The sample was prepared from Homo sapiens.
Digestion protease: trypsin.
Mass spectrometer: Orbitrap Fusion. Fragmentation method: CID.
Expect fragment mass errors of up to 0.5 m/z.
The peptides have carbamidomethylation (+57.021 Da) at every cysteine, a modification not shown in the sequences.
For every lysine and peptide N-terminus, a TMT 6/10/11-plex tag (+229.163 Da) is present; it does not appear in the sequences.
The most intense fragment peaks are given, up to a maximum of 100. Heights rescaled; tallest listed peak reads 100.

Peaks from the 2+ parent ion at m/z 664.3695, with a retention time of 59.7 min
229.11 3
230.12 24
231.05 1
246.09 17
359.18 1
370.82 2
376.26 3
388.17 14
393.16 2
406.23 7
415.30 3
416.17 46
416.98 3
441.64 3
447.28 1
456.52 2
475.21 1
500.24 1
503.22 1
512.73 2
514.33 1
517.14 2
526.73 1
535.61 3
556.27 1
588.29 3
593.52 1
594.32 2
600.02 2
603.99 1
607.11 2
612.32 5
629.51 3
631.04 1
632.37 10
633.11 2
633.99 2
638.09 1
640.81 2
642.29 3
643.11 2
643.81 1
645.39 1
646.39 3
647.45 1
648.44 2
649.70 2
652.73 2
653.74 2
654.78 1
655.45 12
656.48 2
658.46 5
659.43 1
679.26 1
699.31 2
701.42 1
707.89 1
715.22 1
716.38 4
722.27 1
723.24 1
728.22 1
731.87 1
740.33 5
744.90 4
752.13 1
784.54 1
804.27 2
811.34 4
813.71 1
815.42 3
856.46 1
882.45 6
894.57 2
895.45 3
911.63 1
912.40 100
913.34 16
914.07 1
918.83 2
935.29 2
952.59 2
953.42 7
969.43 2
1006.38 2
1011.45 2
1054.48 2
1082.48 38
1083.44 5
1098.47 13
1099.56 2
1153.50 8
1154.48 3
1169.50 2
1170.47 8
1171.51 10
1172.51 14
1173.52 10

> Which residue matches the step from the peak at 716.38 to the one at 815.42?
Gap of 99.04 observed, consistent with residue mass 99.07 for valine (V).

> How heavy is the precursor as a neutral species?
1326.724 Da, found by subtracting 1.00728 from the m/z and multiplying the difference by 2.

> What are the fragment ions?
246.09 y2, 517.14 y5, 588.29 y6, 716.38 y7, 815.42 y8, 912.40 y9, 416.17 b1, 612.32 b3, 740.33 b4, 811.34 b5, 882.45 b6, 953.42 b7, 1082.48 b8, 1153.50 b9, 229.11 y2-NH3, 699.31 y7-NH3, 895.45 y9-NH3, 388.17 a1, 655.45 prec-H2O(2+), 416.98 b1+i, 913.34 y9+i, 1083.44 b8+i, 1154.48 b9+i

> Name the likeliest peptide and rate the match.
1. WPVQAAAEAR - 99%

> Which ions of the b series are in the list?
b1, b3, b4, b5, b6, b7, b8 and b9.